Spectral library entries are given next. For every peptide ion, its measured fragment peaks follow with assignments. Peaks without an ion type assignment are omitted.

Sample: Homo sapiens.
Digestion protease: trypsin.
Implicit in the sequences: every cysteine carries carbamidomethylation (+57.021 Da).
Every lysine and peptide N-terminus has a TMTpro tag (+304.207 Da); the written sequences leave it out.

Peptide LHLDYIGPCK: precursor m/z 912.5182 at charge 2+
223.155 8 internal-HL-CO
251.150 15 internal-HL
305.214 41 whole tag
366.177 11 internal-HLD
390.303 36 a1
418.298 81 b1
451.319 25 y1
527.362 25 a2
529.240 12 internal-HLDY
555.357 61 b2
611.350 6 y2
640.446 10 a3
668.441 20 b3
708.403 37 y3
765.424 90 y4
783.468 100 b4
878.508 19 y5
879.511 20 y5 M+1
918.536 27 a5
919.539 31 a5 M+1
946.530 51 b5
947.534 60 b5 M+1
1031.619 9 a6
1041.571 15 y6
1059.614 23 b6
1116.635 9 b7
1156.597 9 y7
1269.681 5 y8
Assignment confidence: 99%

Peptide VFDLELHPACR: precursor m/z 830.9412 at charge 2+
175.118 37 y1
305.213 68 whole tag
318.122 26 y2-NH3
329.128 19 internal-PAC
376.287 44 a1
404.282 71 b1
486.212 41 y4-NH3
503.239 100 y4
551.351 21 b2
623.267 18 y5-NH3
640.297 45 y5
666.378 52 b3
753.380 47 y6
779.460 17 b4
908.504 46 b5
995.506 84 y8
1021.583 29 b6
1022.594 30 b6 M+1
1257.597 17 y10
Assignment confidence: 99%

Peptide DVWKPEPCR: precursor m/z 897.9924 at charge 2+
175.118 19 y1
305.214 24 whole tag
318.122 7 y2-NH3
415.175 22 y3-NH3
420.241 39 b1
432.201 83 y3
491.314 6 a2
519.309 23 b2
641.270 11 y5-NH3
658.297 51 y5
677.393 7 a3
705.388 17 b3
718.456 8 internal-VWK
722.414 10 b7-NH3^2+
1073.571 9 y6-NH3
1090.598 18 y6
1137.689 12 b4
1276.676 20 y7
1358.719 7 y8-NH3
1375.744 100 y8
Assignment confidence: 99%